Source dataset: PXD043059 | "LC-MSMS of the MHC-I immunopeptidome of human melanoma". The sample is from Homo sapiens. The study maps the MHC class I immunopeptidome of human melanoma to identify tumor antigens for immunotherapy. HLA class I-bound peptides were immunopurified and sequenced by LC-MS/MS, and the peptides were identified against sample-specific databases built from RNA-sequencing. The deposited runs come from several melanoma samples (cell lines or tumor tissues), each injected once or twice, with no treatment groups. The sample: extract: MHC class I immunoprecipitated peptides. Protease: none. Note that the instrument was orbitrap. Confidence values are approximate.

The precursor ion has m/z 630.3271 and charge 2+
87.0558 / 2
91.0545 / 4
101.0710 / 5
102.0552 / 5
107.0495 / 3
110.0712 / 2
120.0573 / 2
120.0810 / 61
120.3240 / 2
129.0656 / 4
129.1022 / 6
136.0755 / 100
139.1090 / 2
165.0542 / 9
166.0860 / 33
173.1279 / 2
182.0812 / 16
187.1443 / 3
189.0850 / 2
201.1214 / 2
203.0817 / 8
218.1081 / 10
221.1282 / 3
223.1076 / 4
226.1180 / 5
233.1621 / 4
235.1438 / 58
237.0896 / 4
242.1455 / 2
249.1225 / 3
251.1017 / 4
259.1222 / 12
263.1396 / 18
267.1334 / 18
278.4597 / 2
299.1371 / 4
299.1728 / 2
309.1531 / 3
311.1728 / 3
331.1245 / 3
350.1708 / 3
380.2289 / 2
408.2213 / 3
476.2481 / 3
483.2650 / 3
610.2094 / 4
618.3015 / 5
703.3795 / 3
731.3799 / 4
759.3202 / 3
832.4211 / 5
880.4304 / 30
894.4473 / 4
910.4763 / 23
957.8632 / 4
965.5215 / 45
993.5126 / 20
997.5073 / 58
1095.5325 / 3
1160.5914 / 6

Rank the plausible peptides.
VYSPRYNITF - near certain, 99%

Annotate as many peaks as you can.
| m/z | ion |
|---|---|
| 136.0755 | Imm-Y |
| 120.0810 | Imm-F |
| 235.1438 | a2 |
| 997.5073 | y8 |
| 965.5215 | a8 |
| 166.0860 | y1 |
| 880.4304 | b7 |
| 910.4763 | y7 |
| 993.5126 | b8 |
| 267.1334 | y2 |
| 263.1396 | b2 |
| 223.1076 | int. YS-CO |
| 251.1017 | int. YS |
| 350.1708 | b3 |
| 476.2481 | y4-H2O |
| 249.1225 | y2-H2O |
| 87.0558 | Imm-N |

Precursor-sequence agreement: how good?
The theoretical value, m/z 630.3246, yields a relative error of +4.0 ppm.

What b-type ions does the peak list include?
b2, b3, b7 and b8.